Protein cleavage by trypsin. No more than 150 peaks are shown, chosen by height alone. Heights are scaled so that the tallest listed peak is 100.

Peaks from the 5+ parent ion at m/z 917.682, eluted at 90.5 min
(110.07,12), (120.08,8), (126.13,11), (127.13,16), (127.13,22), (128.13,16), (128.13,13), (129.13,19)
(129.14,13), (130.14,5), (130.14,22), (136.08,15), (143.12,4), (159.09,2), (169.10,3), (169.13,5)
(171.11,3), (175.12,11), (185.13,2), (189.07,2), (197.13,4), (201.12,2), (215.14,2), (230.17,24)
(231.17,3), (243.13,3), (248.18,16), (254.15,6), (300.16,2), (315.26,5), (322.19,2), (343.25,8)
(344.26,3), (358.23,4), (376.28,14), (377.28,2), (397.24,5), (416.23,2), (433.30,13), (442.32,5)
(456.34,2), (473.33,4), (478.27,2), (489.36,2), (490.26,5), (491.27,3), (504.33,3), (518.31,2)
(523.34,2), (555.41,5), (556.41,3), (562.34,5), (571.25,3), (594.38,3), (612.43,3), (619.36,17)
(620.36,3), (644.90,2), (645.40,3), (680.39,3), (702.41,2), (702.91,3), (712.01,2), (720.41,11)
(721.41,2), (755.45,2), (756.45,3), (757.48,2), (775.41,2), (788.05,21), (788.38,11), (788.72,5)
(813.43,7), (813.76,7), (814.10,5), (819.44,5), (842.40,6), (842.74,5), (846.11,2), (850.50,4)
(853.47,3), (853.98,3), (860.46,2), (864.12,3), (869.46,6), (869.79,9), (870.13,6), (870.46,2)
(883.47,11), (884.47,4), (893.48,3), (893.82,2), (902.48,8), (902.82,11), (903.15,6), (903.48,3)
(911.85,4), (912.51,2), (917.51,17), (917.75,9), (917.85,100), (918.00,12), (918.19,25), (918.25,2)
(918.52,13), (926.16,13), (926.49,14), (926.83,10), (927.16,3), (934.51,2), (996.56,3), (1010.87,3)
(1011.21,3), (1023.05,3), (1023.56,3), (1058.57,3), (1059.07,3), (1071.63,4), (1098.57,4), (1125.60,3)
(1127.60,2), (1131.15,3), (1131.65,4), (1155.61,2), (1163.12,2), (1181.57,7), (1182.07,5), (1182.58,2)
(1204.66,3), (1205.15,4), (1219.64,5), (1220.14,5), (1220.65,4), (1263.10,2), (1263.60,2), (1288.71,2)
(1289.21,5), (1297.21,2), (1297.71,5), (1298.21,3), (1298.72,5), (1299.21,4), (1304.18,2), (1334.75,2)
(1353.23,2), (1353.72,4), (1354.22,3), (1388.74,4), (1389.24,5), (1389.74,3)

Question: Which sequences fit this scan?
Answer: [TMT6plex]-GAPPQLLEIADLHSEMIAHANPAVAPVGMEGIEIYTGEGK[TMT6plex]
Estimated probability: 99%

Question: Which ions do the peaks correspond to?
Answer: 376.28 is y(1); 433.30 is y(2); 562.34 is y(3); 619.36 is y(4); 720.41 is y(5); 883.47 is y(6); 996.56 is y(7); 1125.60 is y(8); 358.23 is b(2); 680.39 is b(5); 1334.75 is b(11); 1023.05 is b(17)^2; 1058.57 is b(18)^2; 775.41 is b(20)^3; 1219.64 is b(21)^2; 813.43 is b(21)^3; 869.46 is b(23)^3; 1353.23 is b(24)^2; 902.48 is b(24)^3; 1388.74 is b(25)^2; 926.16 is b(25)^3; 254.15 is internal PVG; 300.16 is internal IAD; 322.19 is internal IAH; 571.25 is internal PVGMEG; 110.07 is imm H; 136.08 is imm Y; 230.17 is cleaved tag; 126.13 is reporter ion; 127.13 is reporter ion; 127.13 is reporter ion; 128.13 is reporter ion; 128.13 is reporter ion; 129.13 is reporter ion; 129.14 is reporter ion; 130.14 is reporter ion; 130.14 is reporter ion; 231.17 is cleaved tag isotope; 377.28 is y(1) isotope; 620.36 is y(4) isotope; 721.41 is y(5) isotope; 813.76 is b(21)^3 isotope; 814.10 is b(21)^3 2nd isotope; 869.79 is b(23)^3 isotope; 870.13 is b(23)^3 2nd isotope; 870.46 is b(23)^3 3rd isotope; 884.47 is y(6) isotope; 902.82 is b(24)^3 isotope; 903.15 is b(24)^3 2nd isotope; 903.48 is b(24)^3 3rd isotope; 926.49 is b(25)^3 isotope; 926.83 is b(25)^3 2nd isotope; 927.16 is b(25)^3 3rd isotope; 1023.56 is b(17)^2 isotope; 1059.07 is b(18)^2 isotope; 1220.14 is b(21)^2 isotope; 1220.65 is b(21)^2 2nd isotope; 1353.72 is b(24)^2 isotope; 1354.22 is b(24)^2 2nd isotope; 1389.24 is b(25)^2 isotope; 1389.74 is b(25)^2 2nd isotope

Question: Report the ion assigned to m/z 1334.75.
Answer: At m/z 1334.75: b(11), corresponding to the first 11 residues (GAPPQLLEIAD), charge 1+.

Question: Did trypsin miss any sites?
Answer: No, none.

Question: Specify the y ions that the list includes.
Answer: y1, y2, y3, y4, y5, y6, y7 and y8.